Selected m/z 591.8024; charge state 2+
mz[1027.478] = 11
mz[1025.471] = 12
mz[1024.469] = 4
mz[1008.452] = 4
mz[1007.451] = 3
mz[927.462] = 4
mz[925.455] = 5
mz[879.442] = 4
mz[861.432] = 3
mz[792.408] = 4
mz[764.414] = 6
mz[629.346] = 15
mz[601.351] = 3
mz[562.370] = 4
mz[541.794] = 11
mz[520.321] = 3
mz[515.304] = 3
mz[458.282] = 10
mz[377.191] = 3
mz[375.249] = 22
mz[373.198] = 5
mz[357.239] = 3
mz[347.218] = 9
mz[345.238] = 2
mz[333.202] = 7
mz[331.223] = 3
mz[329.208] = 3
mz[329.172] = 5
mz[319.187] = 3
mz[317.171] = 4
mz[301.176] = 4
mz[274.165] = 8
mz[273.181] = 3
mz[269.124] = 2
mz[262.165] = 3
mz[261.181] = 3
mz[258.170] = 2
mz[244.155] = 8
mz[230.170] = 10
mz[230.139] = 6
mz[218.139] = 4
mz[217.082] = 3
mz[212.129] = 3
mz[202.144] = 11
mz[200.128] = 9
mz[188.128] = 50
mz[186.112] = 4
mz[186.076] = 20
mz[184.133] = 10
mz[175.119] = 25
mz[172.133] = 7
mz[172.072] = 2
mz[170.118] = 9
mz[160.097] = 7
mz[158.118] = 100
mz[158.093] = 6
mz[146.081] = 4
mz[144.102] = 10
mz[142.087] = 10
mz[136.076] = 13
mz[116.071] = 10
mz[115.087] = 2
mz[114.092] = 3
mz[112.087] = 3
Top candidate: (tmt)-K(succ)GNYSER (90%)
PTMs: a TMT 6/10/11-plex tag on the N-terminus and succinylation on K1; Elemental formula: C47[13C]4H80N13[15N]O18; Precursor mass error: +1.9 ppm; Share of listed intensity explained: 19%; Cleavages seen: 6 of 6; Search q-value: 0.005; Precursor neutral mass: 1181.590 Da
Annotated peaks:
mz[1027.478] = 11 [?]
mz[1025.471] = 12 [?]
mz[1024.469] = 4 [?]
mz[1008.452] = 4 [?]
mz[1007.451] = 3 [?]
mz[927.462] = 4 [?]
mz[925.455] = 5 [?]
mz[879.442] = 4 [b5]
mz[861.432] = 3 [b5-H2O]
mz[792.408] = 4 [b4]
mz[764.414] = 6 [a4]
mz[629.346] = 15 [b3]
mz[601.351] = 3 [a3]
mz[562.370] = 4 [?]
mz[541.794] = 11 [?]
mz[520.321] = 3 [?]
mz[515.304] = 3 [b2]
mz[458.282] = 10 [b1]
mz[377.191] = 3 [?]
mz[375.249] = 22 [?]
mz[373.198] = 5 [?]
mz[357.239] = 3 [?]
mz[347.218] = 9 [?]
mz[345.238] = 2 [?]
mz[333.202] = 7 [?]
mz[331.223] = 3 [?]
mz[329.208] = 3 [?]
mz[329.172] = 5 [?]
mz[319.187] = 3 [?]
mz[317.171] = 4 [?]
mz[301.176] = 4 [?]
mz[274.165] = 8 [?]
mz[273.181] = 3 [?]
mz[269.124] = 2 [?]
mz[262.165] = 3 [?]
mz[261.181] = 3 [?]
mz[258.170] = 2 [?]
mz[244.155] = 8 [?]
mz[230.170] = 10 [cleaved tag]
mz[230.139] = 6 [?]
mz[218.139] = 4 [?]
mz[217.082] = 3 [?]
mz[212.129] = 3 [?]
mz[202.144] = 11 [?]
mz[200.128] = 9 [?]
mz[188.128] = 50 [?]
mz[186.112] = 4 [?]
mz[186.076] = 20 [?]
mz[184.133] = 10 [?]
mz[175.119] = 25 [y1]
mz[172.133] = 7 [?]
mz[172.072] = 2 [?]
mz[170.118] = 9 [?]
mz[160.097] = 7 [?]
mz[158.118] = 100 [?]
mz[158.093] = 6 [y1-NH3]
mz[146.081] = 4 [?]
mz[144.102] = 10 [?]
mz[142.087] = 10 [?]
mz[136.076] = 13 [Imm-Y]
mz[116.071] = 10 [?]
mz[115.087] = 2 [?]
mz[114.092] = 3 [?]
mz[112.087] = 3 [Imm-R-NH3]

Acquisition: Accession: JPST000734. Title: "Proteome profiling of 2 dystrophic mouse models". The biological source of the sample is Mus musculus. The sample: strain: C57BL/6 background; material: tibialis anterior muscle; health: mixed: healthy and Duchenne muscular dystrophy models; multiplexed genotypes: wild type, mdx, mdx52 (3 mice each); fraction: IEF fraction 48. Protease for the digest: trypsin. Acquisition details: instrument Q Exactive, fragmentation HCD.